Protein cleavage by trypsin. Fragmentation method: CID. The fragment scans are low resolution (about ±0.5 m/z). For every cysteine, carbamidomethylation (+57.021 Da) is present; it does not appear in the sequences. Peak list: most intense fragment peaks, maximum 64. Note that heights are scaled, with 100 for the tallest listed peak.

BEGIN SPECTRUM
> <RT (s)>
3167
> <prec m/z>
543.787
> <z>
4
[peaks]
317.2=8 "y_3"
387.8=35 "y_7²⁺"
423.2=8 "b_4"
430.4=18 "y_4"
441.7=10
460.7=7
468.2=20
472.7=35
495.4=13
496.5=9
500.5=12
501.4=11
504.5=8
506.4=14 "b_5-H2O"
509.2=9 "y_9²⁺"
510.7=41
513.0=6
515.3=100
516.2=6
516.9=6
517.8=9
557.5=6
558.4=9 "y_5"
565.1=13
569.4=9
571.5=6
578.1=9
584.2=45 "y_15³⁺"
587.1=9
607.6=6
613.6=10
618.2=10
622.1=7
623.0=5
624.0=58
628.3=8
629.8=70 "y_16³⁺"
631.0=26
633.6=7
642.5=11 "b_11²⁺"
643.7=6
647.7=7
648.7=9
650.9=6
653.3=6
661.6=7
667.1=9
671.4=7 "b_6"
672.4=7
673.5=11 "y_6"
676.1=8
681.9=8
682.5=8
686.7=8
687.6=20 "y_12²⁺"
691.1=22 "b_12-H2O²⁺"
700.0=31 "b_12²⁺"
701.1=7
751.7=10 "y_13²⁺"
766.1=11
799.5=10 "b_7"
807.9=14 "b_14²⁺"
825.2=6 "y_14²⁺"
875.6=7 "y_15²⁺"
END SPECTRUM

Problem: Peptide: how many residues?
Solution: Its length is 19 residues.

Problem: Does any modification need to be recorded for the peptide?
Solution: No.

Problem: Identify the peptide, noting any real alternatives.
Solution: DGLHTFKLNEQDTDKLLGK
Assignment confidence: 99%

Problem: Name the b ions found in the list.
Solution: b4, b6, b7, b11, b12 and b14.